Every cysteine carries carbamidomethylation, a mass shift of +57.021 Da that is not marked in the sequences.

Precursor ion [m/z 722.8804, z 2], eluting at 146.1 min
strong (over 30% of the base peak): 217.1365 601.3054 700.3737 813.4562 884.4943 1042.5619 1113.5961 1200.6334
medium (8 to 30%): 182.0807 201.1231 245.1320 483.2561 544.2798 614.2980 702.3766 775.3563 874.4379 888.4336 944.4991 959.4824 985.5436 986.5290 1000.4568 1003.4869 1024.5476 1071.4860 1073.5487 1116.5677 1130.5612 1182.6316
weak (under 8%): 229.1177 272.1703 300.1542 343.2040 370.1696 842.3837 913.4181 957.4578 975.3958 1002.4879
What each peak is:
- 272.17: y2
- 544.28: y5
- 601.31: y6
- 700.37: y7
- 813.46: y8
- 884.49: y9
- 985.54: y10
- 1042.56: y11
- 1113.60: y12
- 1200.63: y13
- 245.13: b2
- 1024.55: y11-18
- 1182.63: y13-18
- 614.30: b7-18
- 217.14: a2
- 201.12: int(LS)
- 370.17: int(GTNP)
Leading candidate: MLSAGTAIVGGTNPR
Reliability: confident, 99%
Other possibilities: none
Mods: none | Elemental formula: C60H105N19O20S | Theoretical neutral mass: 1443.7504 Da | Mass error: -2.9 ppm | Share of listed intensity explained: 72% | From protein: Succinate--CoA ligase [ADP-forming] subunit alpha (sucD, A0A2I1I194) | Measured neutral mass: 1443.746 Da

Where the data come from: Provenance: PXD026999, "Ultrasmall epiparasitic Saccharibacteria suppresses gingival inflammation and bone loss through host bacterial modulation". Sample from Schaalia odontolytica. Cells grown 24 h in BHI; SDS boiling, freeze-thaw and washes to purify cell walls; mutanolysin release of cell wall proteins; FASP trypsin digestion; C18 cleanup; nanoLC-MS/MS on Orbitrap Fusion. Experimental condition: material: cell wall; medium: brain heart infusion (BHI) broth; time: 24 h growth; extract: mutanolysin-released cell wall proteins. Digestion protease: trypsin. MS instrument: Orbitrap Fusion.